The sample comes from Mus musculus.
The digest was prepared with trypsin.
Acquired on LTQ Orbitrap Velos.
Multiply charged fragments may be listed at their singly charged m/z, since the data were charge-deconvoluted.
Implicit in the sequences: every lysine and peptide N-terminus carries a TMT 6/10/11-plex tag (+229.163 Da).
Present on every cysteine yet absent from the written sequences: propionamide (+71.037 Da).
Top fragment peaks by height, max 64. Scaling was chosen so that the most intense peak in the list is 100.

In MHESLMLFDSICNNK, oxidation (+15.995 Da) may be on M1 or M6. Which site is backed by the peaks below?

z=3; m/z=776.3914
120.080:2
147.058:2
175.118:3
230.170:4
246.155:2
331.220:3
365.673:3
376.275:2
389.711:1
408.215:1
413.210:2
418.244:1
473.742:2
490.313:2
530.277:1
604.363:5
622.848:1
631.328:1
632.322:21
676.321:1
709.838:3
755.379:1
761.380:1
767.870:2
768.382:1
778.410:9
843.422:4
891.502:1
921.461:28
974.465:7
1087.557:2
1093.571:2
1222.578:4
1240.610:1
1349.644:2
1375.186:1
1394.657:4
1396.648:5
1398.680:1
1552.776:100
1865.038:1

b4++ at 365.673 and b5 at 843.422 will fit M1 but will not fit M6. Site = M1; peptide = M(ox)HESLMLFDSICNNK.

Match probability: 99%
Fragment assignments:
ion	m/z
y1 +K	376.275
y2 +N	490.313
y3 +N	604.363
y4 +C	778.410
y4++	389.711
y5 +I	891.502
y7 +DS	1093.571
y8 +F	1240.610
b4++	365.673
b5 +L	843.422
b6 +M	974.465
b7 +L	1087.557
b9 +FD	1349.644
y4-NH3	761.380
b5-H2O++	413.210
b10-H2O++	709.838
F immonium	120.080
cleaved tag	230.170